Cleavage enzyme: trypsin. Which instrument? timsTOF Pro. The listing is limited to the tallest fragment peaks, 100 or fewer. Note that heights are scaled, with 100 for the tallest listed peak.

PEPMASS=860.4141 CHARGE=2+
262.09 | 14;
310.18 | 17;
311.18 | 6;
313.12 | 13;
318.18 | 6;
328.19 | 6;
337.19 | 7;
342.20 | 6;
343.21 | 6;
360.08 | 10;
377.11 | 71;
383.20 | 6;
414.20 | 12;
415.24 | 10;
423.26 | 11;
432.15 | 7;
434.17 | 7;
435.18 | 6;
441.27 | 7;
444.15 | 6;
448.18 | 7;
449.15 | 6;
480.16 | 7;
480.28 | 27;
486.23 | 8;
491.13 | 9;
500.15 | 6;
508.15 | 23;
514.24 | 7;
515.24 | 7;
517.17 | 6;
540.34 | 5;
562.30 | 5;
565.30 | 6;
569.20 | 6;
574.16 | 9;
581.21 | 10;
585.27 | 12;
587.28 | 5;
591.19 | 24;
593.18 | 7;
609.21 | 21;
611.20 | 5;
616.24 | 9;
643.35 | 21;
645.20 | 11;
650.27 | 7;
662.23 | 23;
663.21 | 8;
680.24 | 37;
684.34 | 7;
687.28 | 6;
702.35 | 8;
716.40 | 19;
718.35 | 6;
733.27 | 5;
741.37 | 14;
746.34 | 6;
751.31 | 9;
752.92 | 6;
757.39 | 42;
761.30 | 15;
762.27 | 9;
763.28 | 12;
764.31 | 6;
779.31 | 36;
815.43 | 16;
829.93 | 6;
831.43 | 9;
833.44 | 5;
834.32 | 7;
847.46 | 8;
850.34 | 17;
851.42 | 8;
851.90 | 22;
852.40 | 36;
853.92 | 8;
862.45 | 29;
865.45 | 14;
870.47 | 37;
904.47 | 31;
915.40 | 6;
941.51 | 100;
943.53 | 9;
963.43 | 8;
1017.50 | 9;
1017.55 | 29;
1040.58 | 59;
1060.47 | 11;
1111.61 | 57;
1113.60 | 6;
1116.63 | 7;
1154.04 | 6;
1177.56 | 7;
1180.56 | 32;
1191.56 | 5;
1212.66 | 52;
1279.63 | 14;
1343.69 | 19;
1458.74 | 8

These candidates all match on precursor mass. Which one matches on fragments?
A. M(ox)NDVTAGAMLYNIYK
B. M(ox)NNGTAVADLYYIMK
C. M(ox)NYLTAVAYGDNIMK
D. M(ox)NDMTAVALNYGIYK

It's D: M(ox)NDMTAVALNYGIYK. b and y ions matched in the spectrum: 6 for A, 2 for B, 2 for C and 20 for D.

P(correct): 0.99
Identified fragments: 262.09 is b2; 310.18 is y2; 313.12 is b3-CH4SO; 360.08 is b3-NH3; 377.11 is b3; 423.26 is y3; 444.15 is b4-CH4SO; 480.16 is a4; 480.28 is y4; 491.13 is b4-NH3; 508.15 is b4; 581.21 is a5; 591.19 is b5-H2O; 609.21 is b5; 616.24 is b6-CH4SO; 643.35 is y5; 662.23 is b6-H2O; 663.21 is b6-NH3; 680.24 is b6; 751.31 is a7; 757.39 is y6; 761.30 is b7-H2O; 762.27 is b7-NH3; 779.31 is b7; 850.34 is b8; 851.90 is precursor-NH3^2; 852.40 is precursor-NH3^2 13C; 870.47 is y7; 941.51 is y8; 963.43 is b9; 1040.58 is y9; 1111.61 is y10; 1212.66 is y11; 1343.69 is y12; 1458.74 is y13